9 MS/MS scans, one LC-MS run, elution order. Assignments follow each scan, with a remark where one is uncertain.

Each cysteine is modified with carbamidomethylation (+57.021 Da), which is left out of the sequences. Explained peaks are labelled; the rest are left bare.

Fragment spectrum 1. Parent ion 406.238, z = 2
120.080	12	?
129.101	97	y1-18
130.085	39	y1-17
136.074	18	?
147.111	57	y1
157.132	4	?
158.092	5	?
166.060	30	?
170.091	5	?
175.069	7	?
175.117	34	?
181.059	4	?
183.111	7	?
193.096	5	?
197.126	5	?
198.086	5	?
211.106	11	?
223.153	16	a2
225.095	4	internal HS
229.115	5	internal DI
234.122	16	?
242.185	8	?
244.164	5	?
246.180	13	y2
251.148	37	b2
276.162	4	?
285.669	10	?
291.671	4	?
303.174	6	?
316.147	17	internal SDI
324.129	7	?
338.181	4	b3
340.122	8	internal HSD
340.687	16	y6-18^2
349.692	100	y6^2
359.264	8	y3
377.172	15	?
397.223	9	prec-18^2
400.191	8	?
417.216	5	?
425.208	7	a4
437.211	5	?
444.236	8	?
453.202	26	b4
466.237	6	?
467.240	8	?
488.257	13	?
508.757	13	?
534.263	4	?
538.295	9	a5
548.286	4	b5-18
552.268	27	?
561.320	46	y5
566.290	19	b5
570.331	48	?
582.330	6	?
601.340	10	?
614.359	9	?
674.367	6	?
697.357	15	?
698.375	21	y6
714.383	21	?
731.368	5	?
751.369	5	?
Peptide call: IHSDIVK
How sure: good, 85%
Alternative assignments: another sequence or form, speculative, 15%
Chemical formula: C36H62N10O11

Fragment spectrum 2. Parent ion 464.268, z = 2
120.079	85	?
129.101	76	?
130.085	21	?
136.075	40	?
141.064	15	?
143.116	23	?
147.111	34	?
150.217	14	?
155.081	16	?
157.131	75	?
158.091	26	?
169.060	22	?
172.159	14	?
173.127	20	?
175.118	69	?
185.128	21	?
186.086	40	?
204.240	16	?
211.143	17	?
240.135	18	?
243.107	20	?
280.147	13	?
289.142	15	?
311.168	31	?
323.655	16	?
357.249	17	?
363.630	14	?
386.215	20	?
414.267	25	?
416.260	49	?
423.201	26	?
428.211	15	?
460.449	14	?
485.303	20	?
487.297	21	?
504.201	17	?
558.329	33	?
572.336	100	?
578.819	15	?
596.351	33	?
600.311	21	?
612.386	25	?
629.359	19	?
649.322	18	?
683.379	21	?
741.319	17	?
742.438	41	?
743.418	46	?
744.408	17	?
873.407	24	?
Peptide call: unassigned

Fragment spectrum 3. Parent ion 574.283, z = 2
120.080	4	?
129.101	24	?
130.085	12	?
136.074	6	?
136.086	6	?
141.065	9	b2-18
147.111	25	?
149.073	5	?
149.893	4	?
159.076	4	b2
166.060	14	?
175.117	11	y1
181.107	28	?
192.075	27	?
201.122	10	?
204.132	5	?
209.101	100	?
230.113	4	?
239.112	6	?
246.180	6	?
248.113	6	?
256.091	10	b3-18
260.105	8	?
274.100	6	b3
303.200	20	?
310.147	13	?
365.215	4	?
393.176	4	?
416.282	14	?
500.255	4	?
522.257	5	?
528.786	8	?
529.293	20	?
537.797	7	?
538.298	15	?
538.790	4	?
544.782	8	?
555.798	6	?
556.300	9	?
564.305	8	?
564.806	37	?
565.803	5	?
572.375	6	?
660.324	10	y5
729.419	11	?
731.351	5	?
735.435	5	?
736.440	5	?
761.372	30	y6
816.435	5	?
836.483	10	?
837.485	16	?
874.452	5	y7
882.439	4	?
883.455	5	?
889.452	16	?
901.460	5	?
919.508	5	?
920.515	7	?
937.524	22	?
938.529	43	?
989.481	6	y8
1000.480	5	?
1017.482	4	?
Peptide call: GTDLTDEQIR
How sure: good, 85%
Alternative assignments: another sequence or form, speculative, 15%
Chemical formula: C46H78N14O20

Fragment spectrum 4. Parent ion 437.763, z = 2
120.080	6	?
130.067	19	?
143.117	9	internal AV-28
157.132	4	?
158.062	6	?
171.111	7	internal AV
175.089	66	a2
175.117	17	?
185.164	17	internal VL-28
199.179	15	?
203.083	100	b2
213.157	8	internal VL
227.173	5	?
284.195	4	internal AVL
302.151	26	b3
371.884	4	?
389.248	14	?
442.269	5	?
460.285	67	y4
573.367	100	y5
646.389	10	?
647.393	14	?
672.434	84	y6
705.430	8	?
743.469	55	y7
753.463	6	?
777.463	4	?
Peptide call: MAVLKANK
How sure: fair, 80%
Alternative assignments: another sequence or form, speculative, 20%

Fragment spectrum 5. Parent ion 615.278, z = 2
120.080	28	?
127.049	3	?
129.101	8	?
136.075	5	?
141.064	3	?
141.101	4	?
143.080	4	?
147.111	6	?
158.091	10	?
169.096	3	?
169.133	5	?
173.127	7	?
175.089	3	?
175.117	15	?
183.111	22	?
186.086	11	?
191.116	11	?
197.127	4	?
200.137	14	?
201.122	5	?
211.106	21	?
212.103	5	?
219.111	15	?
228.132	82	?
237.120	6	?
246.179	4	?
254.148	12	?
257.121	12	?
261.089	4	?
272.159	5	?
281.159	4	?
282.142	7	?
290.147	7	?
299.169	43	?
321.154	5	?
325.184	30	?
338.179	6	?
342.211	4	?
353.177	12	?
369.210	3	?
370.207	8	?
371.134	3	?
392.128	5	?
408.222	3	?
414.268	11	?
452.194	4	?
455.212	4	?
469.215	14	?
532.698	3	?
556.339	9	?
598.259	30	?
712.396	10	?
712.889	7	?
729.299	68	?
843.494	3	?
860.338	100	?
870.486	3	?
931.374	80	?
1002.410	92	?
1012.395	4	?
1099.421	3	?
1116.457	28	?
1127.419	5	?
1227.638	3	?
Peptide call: no confident match

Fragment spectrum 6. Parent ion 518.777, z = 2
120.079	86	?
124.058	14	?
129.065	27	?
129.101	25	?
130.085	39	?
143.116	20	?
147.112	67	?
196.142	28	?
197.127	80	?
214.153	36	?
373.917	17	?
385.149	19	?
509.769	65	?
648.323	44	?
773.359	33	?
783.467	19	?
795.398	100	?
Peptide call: unassigned

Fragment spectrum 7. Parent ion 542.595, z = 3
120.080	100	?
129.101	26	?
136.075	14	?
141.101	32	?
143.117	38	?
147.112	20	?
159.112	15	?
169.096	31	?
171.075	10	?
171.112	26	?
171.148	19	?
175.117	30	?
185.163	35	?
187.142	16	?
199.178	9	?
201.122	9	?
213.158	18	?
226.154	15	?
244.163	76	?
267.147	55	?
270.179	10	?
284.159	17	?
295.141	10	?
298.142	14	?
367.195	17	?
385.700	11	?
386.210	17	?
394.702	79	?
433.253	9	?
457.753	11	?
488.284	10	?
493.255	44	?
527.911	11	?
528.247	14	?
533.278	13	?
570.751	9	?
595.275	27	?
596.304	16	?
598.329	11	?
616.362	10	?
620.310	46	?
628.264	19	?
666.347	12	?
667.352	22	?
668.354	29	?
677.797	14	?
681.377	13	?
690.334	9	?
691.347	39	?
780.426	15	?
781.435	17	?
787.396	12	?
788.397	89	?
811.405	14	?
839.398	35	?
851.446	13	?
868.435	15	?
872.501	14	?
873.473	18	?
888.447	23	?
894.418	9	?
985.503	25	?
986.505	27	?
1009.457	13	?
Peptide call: none found

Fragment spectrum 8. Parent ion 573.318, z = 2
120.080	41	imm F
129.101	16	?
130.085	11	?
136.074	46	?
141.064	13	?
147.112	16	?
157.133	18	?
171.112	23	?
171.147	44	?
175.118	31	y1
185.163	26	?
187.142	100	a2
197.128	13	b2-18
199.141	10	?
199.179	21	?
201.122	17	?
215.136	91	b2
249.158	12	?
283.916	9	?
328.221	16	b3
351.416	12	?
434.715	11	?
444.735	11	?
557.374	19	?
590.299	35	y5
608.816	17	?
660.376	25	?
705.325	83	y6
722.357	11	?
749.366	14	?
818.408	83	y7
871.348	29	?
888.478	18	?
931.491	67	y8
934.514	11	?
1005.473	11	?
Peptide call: TLLLDGNPFR
How sure: good, 90%
Chemical formula: C52H84N14O15

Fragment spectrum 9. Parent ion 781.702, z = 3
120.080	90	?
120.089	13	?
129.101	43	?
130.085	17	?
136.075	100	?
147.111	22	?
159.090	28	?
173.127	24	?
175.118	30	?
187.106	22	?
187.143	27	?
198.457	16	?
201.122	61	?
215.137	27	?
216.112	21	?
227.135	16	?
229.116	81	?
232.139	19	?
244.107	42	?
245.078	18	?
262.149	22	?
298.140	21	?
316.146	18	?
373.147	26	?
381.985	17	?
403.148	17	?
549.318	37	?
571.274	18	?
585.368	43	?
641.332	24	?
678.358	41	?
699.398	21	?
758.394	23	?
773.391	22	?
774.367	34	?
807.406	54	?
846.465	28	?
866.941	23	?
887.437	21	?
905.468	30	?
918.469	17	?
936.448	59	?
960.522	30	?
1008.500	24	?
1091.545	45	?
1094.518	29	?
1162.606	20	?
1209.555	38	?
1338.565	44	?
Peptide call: unidentified

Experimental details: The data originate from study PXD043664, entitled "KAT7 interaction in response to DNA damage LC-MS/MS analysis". Biological source: Homo sapiens. Recorded for this sample: strain: HCT116; material: cells, KAT7 immunoprecipitate; extract: anti-KAT7 immunoprecipitation. Enzymatic digestion was performed using trypsin. Instrument and fragmentation method: Orbitrap Exploris 480, HCD.